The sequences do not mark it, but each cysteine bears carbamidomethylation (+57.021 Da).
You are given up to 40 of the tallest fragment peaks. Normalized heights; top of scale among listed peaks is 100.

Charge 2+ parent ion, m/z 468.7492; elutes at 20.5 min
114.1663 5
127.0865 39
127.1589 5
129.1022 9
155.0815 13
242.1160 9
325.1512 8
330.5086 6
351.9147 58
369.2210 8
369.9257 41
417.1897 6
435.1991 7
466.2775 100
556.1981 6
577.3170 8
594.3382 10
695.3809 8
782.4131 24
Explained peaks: 466.2775 -> y4+; 127.0865 -> a2+; 782.4131 -> y7+; 155.0815 -> b2+; 594.3382 -> y5+; 242.1160 -> b3+; 369.2210 -> y3+; 577.3170 -> y5-NH3+; 325.1512 -> b4-H2O+; 695.3809 -> y6+
Plausible peptides:
  GPSTQPPPR, 0.99
Modifications: none
Molecular formula: C40H65N13O13
Error: +1.5 ppm
Matched intensity: 61%
Backbone bonds with an ion: 5 of 8
Termini: one end was not made by the enzyme
Stretches of unproven order: G1-P2, P7-R9

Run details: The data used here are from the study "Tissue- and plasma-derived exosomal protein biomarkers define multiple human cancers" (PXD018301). The study covers Homo sapiens and Mus musculus. The study profiles the proteome of exosomes and exomeres from cancer cell lines, tissue explants, plasma and other bodily fluids to find pan-exosome markers and cancer-specific exosomal protein biomarkers. Digestion of the proteins employed trypsin. Fragmentation was carried out by HCD.